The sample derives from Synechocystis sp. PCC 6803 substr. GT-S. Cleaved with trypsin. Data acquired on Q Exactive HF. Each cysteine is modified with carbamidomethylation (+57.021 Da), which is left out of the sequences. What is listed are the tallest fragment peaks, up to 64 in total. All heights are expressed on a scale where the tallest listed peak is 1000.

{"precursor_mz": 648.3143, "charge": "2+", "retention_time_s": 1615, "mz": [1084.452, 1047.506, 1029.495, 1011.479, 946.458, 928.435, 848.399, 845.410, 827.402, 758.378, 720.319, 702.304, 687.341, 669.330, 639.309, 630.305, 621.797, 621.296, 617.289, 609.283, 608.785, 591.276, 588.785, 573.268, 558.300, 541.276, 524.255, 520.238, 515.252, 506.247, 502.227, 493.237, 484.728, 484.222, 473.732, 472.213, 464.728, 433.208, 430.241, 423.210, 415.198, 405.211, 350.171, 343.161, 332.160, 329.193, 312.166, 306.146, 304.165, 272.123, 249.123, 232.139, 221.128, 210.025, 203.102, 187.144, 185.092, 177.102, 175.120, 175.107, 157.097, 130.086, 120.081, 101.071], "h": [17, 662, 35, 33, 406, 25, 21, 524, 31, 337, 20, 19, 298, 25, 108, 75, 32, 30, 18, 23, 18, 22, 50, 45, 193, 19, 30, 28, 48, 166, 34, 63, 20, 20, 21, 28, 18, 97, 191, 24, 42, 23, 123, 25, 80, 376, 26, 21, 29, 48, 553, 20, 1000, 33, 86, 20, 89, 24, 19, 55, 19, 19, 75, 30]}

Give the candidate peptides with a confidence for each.
TFTTSAEQTPGR
Probability: 99%

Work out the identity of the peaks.
mz,ion
101.071,imm. Q
120.081,imm. F
175.107,int(TT-CO)
175.120,y1
185.092,int(TT-H2O)
203.102,int(TT)
221.128,a2
232.139,y2
249.123,b2
312.166,y3-NH3
329.193,y3
332.160,b3-H2O
350.171,b3
423.210,y8^2
430.241,y4
433.208,b4-H2O
464.728,y9-H2O^2
473.732,y9^2
515.252,y10-H2O^2
520.238,b5-H2O
524.255,y10^2
541.276,y5-NH3
558.300,y5
588.785,y11-H2O^2
591.276,b6-H2O
609.283,b6
639.309,precursor-H2O^2
669.330,y6-H2O
687.341,y6
720.319,b7-H2O
758.378,y7
827.402,y8-H2O
845.410,y8
946.458,y9
1029.495,y10-H2O
1047.506,y10

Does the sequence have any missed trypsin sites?
It has none.

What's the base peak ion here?
m/z 221.128 is a2: the first 2 residues (TF), charge 1+, minus CO.